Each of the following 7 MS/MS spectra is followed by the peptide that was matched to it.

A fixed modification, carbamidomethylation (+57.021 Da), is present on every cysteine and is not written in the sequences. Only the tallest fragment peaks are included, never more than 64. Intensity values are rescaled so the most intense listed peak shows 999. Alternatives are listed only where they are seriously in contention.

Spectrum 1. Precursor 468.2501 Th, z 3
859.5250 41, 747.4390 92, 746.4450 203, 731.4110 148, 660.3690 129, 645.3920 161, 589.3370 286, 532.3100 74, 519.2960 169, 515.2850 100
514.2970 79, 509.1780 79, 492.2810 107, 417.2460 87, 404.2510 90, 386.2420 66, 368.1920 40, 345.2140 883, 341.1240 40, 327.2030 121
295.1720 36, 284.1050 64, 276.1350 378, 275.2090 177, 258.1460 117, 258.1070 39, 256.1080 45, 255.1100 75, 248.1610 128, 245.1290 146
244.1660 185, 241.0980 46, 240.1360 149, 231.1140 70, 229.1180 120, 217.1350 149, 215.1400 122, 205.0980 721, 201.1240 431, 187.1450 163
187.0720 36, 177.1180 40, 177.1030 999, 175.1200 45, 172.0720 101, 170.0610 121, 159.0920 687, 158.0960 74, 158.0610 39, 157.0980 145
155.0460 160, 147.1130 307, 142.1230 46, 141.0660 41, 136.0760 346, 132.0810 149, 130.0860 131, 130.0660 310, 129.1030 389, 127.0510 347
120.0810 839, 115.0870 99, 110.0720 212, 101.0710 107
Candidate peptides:
1. GNWADLTLQEKK | very strong, 99%
Peak annotations:
859.5250 41 y7, 747.4390 92 unknown, 746.4450 203 y6, 731.4110 148 unknown, 660.3690 129 unknown, 645.3920 161 y5, 589.3370 286 unknown, 532.3100 74 y4, 519.2960 169 unknown, 515.2850 100 y4-NH3
514.2970 79 y4-H2O, 509.1780 79 unknown, 492.2810 107 unknown, 417.2460 87 unknown, 404.2510 90 y3, 386.2420 66 y3-H2O, 368.1920 40 unknown, 345.2140 883 unknown, 341.1240 40 b3-NH3, 327.2030 121 unknown
295.1720 36 unknown, 284.1050 64 unknown, 276.1350 378 unknown, 275.2090 177 y2, 258.1460 117 y4-NH3²⁺, 258.1070 39 unknown, 256.1080 45 unknown, 255.1100 75 unknown, 248.1610 128 unknown, 245.1290 146 unknown
244.1660 185 unknown, 241.0980 46 unknown, 240.1360 149 unknown, 231.1140 70 unknown, 229.1180 120 unknown, 217.1350 149 unknown, 215.1400 122 unknown, 205.0980 721 unknown, 201.1240 431 unknown, 187.1450 163 unknown
187.0720 36 unknown, 177.1180 40 unknown, 177.1030 999 unknown, 175.1200 45 unknown, 172.0720 101 b2, 170.0610 121 unknown, 159.0920 687 Imm-W, 158.0960 74 unknown, 158.0610 39 unknown, 157.0980 145 unknown
155.0460 160 b2-NH3, 147.1130 307 y1, 142.1230 46 unknown, 141.0660 41 unknown, 136.0760 346 unknown, 132.0810 149 unknown, 130.0860 131 y1-NH3, 130.0660 310 unknown, 129.1030 389 y1-H2O, 127.0510 347 unknown
120.0810 839 unknown, 115.0870 99 unknown, 110.0720 212 unknown, 101.0710 107 Imm-Q

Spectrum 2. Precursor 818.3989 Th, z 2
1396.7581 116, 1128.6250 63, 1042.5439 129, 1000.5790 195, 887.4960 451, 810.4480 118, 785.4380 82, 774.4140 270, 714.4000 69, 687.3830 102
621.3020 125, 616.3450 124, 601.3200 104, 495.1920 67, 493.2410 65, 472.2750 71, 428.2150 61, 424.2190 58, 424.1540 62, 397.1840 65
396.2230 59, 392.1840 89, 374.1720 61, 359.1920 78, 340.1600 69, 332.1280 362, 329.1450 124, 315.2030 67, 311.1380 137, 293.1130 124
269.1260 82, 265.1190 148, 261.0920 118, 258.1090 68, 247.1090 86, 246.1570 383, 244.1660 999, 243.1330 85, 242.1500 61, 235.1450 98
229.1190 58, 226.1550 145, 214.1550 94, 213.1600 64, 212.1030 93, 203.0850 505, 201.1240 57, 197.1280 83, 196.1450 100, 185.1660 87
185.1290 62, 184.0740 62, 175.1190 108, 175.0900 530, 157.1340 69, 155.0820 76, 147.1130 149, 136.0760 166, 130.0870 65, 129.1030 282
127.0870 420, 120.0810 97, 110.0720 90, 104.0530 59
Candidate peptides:
1. AMEYVEQAIELDPK | very strong, 99%
Peak annotations:
1396.7581 116 unknown, 1128.6250 63 unknown, 1042.5439 129 y9, 1000.5790 195 unknown, 887.4960 451 unknown, 810.4480 118 unknown, 785.4380 82 y7, 774.4140 270 unknown, 714.4000 69 y6, 687.3830 102 unknown
621.3020 125 unknown, 616.3450 124 unknown, 601.3200 104 y5, 495.1920 67 b4, 493.2410 65 unknown, 472.2750 71 y4, 428.2150 61 int. VEQA, 424.2190 58 unknown, 424.1540 62 int. MEY, 397.1840 65 unknown
396.2230 59 unknown, 392.1840 89 int. EYV, 374.1720 61 int. EYV-H2O, 359.1920 78 y3, 340.1600 69 unknown, 332.1280 362 b3, 329.1450 124 int. EQA, 315.2030 67 unknown, 311.1380 137 int. EQA-H2O, 293.1130 124 unknown
269.1260 82 unknown, 265.1190 148 unknown, 261.0920 118 unknown, 258.1090 68 unknown, 247.1090 86 unknown, 246.1570 383 unknown, 244.1660 999 y2, 243.1330 85 unknown, 242.1500 61 unknown, 235.1450 98 unknown
229.1190 58 unknown, 226.1550 145 y2-H2O, 214.1550 94 unknown, 213.1600 64 unknown, 212.1030 93 unknown, 203.0850 505 b2, 201.1240 57 unknown, 197.1280 83 unknown, 196.1450 100 unknown, 185.1660 87 unknown
185.1290 62 unknown, 184.0740 62 unknown, 175.1190 108 unknown, 175.0900 530 a2, 157.1340 69 unknown, 155.0820 76 unknown, 147.1130 149 y1, 136.0760 166 Imm-Y, 130.0870 65 y1-NH3, 129.1030 282 y1-H2O
127.0870 420 unknown, 120.0810 97 unknown, 110.0720 90 unknown, 104.0530 59 Imm-M

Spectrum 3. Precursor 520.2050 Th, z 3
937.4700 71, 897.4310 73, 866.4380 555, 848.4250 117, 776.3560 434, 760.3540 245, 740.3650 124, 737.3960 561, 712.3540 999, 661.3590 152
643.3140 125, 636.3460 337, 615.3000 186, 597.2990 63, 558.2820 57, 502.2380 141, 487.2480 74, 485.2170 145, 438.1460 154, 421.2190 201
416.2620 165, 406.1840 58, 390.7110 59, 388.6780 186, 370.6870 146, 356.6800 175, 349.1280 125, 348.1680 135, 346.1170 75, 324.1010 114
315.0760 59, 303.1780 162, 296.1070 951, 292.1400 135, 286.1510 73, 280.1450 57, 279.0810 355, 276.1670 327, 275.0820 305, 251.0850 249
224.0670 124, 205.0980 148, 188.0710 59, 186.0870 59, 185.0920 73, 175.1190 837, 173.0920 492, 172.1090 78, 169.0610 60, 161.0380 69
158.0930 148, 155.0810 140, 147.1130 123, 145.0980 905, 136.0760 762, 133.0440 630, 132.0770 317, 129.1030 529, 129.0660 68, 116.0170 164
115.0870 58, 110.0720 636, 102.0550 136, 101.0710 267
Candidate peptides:
1. CYNCGQPGHYM(ox)R | strong, 90%
Peak annotations:
937.4700 71 unknown, 897.4310 73 y8-CH4SO, 866.4380 555 unknown, 848.4250 117 unknown, 776.3560 434 y6, 760.3540 245 unknown, 740.3650 124 unknown, 737.3960 561 unknown, 712.3540 999 y6-CH4SO, 661.3590 152 unknown
643.3140 125 unknown, 636.3460 337 unknown, 615.3000 186 y5-CH4SO, 597.2990 63 unknown, 558.2820 57 y4-CH4SO, 502.2380 141 unknown, 487.2480 74 unknown, 485.2170 145 y3, 438.1460 154 b3, 421.2190 201 y3-CH4SO
416.2620 165 unknown, 406.1840 58 unknown, 390.7110 59 unknown, 388.6780 186 y6²⁺, 370.6870 146 unknown, 356.6800 175 y6-CH4SO²⁺, 349.1280 125 unknown, 348.1680 135 unknown, 346.1170 75 int. CGQ, 324.1010 114 b2
315.0760 59 unknown, 303.1780 162 unknown, 296.1070 951 a2, 292.1400 135 int. PGH, 286.1510 73 unknown, 280.1450 57 unknown, 279.0810 355 unknown, 276.1670 327 unknown, 275.0820 305 unknown, 251.0850 249 unknown
224.0670 124 unknown, 205.0980 148 unknown, 188.0710 59 unknown, 186.0870 59 unknown, 185.0920 73 unknown, 175.1190 837 y1, 173.0920 492 unknown, 172.1090 78 unknown, 169.0610 60 unknown, 161.0380 69 unknown
158.0930 148 y1-NH3, 155.0810 140 unknown, 147.1130 123 unknown, 145.0980 905 unknown, 136.0760 762 Imm-Y, 133.0440 630 a1, 132.0770 317 unknown, 129.1030 529 unknown, 129.0660 68 unknown, 116.0170 164 unknown
115.0870 58 unknown, 110.0720 636 Imm-H, 102.0550 136 unknown, 101.0710 267 Imm-Q

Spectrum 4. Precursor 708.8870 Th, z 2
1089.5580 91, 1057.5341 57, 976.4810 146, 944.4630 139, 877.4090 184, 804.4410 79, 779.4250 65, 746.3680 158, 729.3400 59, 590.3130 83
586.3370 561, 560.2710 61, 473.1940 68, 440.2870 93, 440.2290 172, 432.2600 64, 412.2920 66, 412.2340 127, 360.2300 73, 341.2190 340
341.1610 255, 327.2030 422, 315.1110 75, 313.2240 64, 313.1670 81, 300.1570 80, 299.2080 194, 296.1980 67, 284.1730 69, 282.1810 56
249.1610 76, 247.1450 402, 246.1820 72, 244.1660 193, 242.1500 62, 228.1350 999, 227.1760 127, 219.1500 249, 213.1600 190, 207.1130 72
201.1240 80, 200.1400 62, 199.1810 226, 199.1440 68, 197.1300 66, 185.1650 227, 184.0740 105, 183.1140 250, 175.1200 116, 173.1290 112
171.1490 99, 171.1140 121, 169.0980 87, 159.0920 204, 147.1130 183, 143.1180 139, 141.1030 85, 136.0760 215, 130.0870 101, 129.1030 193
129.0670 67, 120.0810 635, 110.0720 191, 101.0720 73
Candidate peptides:
1. GAVVIVMCPGWVK picked at isotope +1 | strong, 90%
Peak annotations:
1089.5580 91 y9, 1057.5341 57 unknown, 976.4810 146 y8, 944.4630 139 unknown, 877.4090 184 y7, 804.4410 79 unknown, 779.4250 65 unknown, 746.3680 158 y6, 729.3400 59 y6-NH3, 590.3130 83 unknown
586.3370 561 y5, 560.2710 61 unknown, 473.1940 68 unknown, 440.2870 93 b5, 440.2290 172 int. PGWV, 432.2600 64 y3, 412.2920 66 a5, 412.2340 127 unknown, 360.2300 73 unknown, 341.2190 340 unknown
341.1610 255 int. PGW, 327.2030 422 b4, 315.1110 75 int. CPG, 313.2240 64 unknown, 313.1670 81 unknown, 300.1570 80 unknown, 299.2080 194 a4, 296.1980 67 unknown, 284.1730 69 unknown, 282.1810 56 unknown
249.1610 76 unknown, 247.1450 402 unknown, 246.1820 72 y2, 244.1660 193 unknown, 242.1500 62 unknown, 228.1350 999 b3, 227.1760 127 unknown, 219.1500 249 unknown, 213.1600 190 unknown, 207.1130 72 unknown
201.1240 80 unknown, 200.1400 62 a3, 199.1810 226 unknown, 199.1440 68 unknown, 197.1300 66 unknown, 185.1650 227 unknown, 184.0740 105 unknown, 183.1140 250 unknown, 175.1200 116 unknown, 173.1290 112 unknown
171.1490 99 unknown, 171.1140 121 unknown, 169.0980 87 unknown, 159.0920 204 Imm-W, 147.1130 183 y1, 143.1180 139 unknown, 141.1030 85 unknown, 136.0760 215 unknown, 130.0870 101 y1-NH3, 129.1030 193 y1-H2O
129.0670 67 b2, 120.0810 635 unknown, 110.0720 191 unknown, 101.0720 73 a2

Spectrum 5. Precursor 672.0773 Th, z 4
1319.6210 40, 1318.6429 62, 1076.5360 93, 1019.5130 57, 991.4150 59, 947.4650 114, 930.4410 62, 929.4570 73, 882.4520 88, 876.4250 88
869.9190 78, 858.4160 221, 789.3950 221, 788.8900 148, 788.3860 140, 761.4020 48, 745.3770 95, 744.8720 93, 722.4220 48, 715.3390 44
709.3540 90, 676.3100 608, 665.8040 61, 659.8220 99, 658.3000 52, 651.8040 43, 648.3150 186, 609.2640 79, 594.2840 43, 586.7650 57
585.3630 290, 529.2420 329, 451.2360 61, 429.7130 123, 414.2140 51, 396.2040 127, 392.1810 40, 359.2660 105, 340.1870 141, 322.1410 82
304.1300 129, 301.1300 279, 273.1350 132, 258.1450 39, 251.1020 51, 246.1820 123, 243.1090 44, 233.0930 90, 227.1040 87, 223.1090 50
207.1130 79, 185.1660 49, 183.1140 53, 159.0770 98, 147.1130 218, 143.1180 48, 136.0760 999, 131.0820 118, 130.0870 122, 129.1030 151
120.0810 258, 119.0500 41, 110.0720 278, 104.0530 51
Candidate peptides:
1. HYLDFLSAYSAVNQGHCHPELVK | very strong, 99%
Peak annotations:
1319.6210 40 unknown, 1318.6429 62 y11, 1076.5360 93 y9, 1019.5130 57 y8, 991.4150 59 unknown, 947.4650 114 b8, 930.4410 62 unknown, 929.4570 73 b8-H2O, 882.4520 88 y7, 876.4250 88 b7
869.9190 78 y15²⁺, 858.4160 221 b7-H2O, 789.3950 221 b6, 788.8900 148 y14²⁺ M+1, 788.3860 140 y14²⁺, 761.4020 48 a6, 745.3770 95 y13²⁺ M+1, 744.8720 93 y13²⁺, 722.4220 48 y6, 715.3390 44 unknown
709.3540 90 y12²⁺, 676.3100 608 b5, 665.8040 61 unknown, 659.8220 99 y11²⁺, 658.3000 52 b5-H2O, 651.8040 43 unknown, 648.3150 186 a5, 609.2640 79 unknown, 594.2840 43 y10-NH3²⁺, 586.7650 57 unknown
585.3630 290 y5, 529.2420 329 b4, 451.2360 61 unknown, 429.7130 123 b7-H2O²⁺, 414.2140 51 b3, 396.2040 127 b3-H2O, 392.1810 40 int. YLD, 359.2660 105 y3, 340.1870 141 int. PEL, 322.1410 82 int. SAY
304.1300 129 int. SAY-H2O, 301.1300 279 b2, 273.1350 132 a2, 258.1450 39 int. SAV, 251.1020 51 int. YS, 246.1820 123 y2, 243.1090 44 int. NQ, 233.0930 90 int. YS-H2O, 227.1040 87 int. PE, 223.1090 50 int. YS-CO
207.1130 79 unknown, 185.1660 49 unknown, 183.1140 53 unknown, 159.0770 98 int. SA, 147.1130 218 y1, 143.1180 48 unknown, 136.0760 999 Imm-Y, 131.0820 118 int. SA-CO, 130.0870 122 y1-NH3, 129.1030 151 y1-H2O
120.0810 258 Imm-F, 119.0500 41 unknown, 110.0720 278 Imm-H, 104.0530 51 unknown

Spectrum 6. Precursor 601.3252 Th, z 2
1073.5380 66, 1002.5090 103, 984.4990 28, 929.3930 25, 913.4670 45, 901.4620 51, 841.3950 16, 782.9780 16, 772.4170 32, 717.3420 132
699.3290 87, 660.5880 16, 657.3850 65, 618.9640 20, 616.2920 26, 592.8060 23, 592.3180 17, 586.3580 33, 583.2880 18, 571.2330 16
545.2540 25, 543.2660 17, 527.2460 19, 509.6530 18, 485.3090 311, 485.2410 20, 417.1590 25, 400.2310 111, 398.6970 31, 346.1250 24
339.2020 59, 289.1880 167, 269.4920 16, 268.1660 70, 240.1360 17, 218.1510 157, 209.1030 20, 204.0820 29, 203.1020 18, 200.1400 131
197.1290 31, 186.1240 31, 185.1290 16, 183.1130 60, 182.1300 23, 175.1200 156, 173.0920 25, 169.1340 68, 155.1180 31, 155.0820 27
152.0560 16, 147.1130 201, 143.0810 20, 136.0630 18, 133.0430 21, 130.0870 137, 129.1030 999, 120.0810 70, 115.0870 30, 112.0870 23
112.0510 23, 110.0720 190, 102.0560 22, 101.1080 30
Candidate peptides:
1. KATEDATPVAAK | very strong, 99%
Peak annotations:
1073.5380 66 y11, 1002.5090 103 y10, 984.4990 28 b10, 929.3930 25 unknown, 913.4670 45 b9, 901.4620 51 y9, 841.3950 16 unknown, 782.9780 16 unknown, 772.4170 32 y8, 717.3420 132 b7
699.3290 87 b7-H2O, 660.5880 16 unknown, 657.3850 65 y7, 618.9640 20 unknown, 616.2920 26 b6, 592.8060 23 parent-NH3²⁺, 592.3180 17 parent-H2O²⁺, 586.3580 33 y6, 583.2880 18 unknown, 571.2330 16 unknown
545.2540 25 b5, 543.2660 17 unknown, 527.2460 19 b5-H2O, 509.6530 18 unknown, 485.3090 311 y5, 485.2410 20 unknown, 417.1590 25 int. ATED, 400.2310 111 unknown, 398.6970 31 b8-H2O²⁺, 346.1250 24 int. TED
339.2020 59 int. PVAA, 289.1880 167 y3, 269.4920 16 unknown, 268.1660 70 int. PVA, 240.1360 17 unknown, 218.1510 157 y2, 209.1030 20 unknown, 204.0820 29 unknown, 203.1020 18 unknown, 200.1400 131 b2
197.1290 31 int. PV, 186.1240 31 unknown, 185.1290 16 unknown, 183.1130 60 b2-NH3, 182.1300 23 b2-H2O, 175.1200 156 unknown, 173.0920 25 int. AT, 169.1340 68 int. PV-CO, 155.1180 31 unknown, 155.0820 27 int. AT-H2O
152.0560 16 unknown, 147.1130 201 y1, 143.0810 20 int. AA, 136.0630 18 unknown, 133.0430 21 unknown, 130.0870 137 y1-NH3, 129.1030 999 y1-H2O, 120.0810 70 unknown, 115.0870 30 int. AA-CO, 112.0870 23 unknown
112.0510 23 unknown, 110.0720 190 unknown, 102.0560 22 Imm-E, 101.1080 30 a1

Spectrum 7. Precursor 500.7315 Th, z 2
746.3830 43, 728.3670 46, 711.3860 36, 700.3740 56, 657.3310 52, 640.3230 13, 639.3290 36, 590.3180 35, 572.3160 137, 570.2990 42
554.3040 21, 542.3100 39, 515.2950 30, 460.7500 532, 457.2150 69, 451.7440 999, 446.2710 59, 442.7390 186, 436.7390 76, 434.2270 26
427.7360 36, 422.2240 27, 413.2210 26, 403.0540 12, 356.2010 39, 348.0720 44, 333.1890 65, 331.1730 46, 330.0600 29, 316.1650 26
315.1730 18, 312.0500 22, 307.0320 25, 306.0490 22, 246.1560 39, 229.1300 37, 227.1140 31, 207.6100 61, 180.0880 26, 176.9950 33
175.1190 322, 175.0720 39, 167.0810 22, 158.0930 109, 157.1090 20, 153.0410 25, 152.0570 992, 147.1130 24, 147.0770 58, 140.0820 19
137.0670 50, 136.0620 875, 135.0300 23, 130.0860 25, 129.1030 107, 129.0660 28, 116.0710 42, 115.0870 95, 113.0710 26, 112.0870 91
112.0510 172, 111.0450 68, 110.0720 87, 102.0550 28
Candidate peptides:
1. SSRGS(ph)ISAR | very strong, 98%
Peak annotations:
746.3830 43 unknown, 728.3670 46 b8-H3PO4, 711.3860 36 unknown, 700.3740 56 unknown, 657.3310 52 b7-H3PO4, 640.3230 13 unknown, 639.3290 36 unknown, 590.3180 35 unknown, 572.3160 137 y6-H3PO4, 570.2990 42 b6-H3PO4
554.3040 21 unknown, 542.3100 39 unknown, 515.2950 30 y5-H3PO4, 460.7500 532 unknown, 457.2150 69 y8²⁺, 451.7440 999 parent-H3PO4²⁺, 446.2710 59 y4, 442.7390 186 unknown, 436.7390 76 unknown, 434.2270 26 unknown
427.7360 36 unknown, 422.2240 27 unknown, 413.2210 26 unknown, 403.0540 12 unknown, 356.2010 39 unknown, 348.0720 44 unknown, 333.1890 65 y3, 331.1730 46 b3, 330.0600 29 unknown, 316.1650 26 y3-NH3
315.1730 18 y3-H2O, 312.0500 22 unknown, 307.0320 25 unknown, 306.0490 22 unknown, 246.1560 39 y2, 229.1300 37 y2-NH3, 227.1140 31 unknown, 207.6100 61 unknown, 180.0880 26 unknown, 176.9950 33 unknown
175.1190 322 y1, 175.0720 39 b2, 167.0810 22 unknown, 158.0930 109 y1-NH3, 157.1090 20 y1-H2O, 153.0410 25 unknown, 152.0570 992 unknown, 147.1130 24 unknown, 147.0770 58 a2, 140.0820 19 unknown
137.0670 50 unknown, 136.0620 875 unknown, 135.0300 23 unknown, 130.0860 25 unknown, 129.1030 107 unknown, 129.0660 28 unknown, 116.0710 42 unknown, 115.0870 95 unknown, 113.0710 26 unknown, 112.0870 91 Imm-R-NH3
112.0510 172 unknown, 111.0450 68 unknown, 110.0720 87 unknown, 102.0550 28 unknown

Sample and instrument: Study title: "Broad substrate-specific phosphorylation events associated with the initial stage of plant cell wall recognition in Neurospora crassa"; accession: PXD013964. The sample was prepared from Neurospora crassa. Proteolytic enzyme: trypsin. The instrument used was Q Exactive.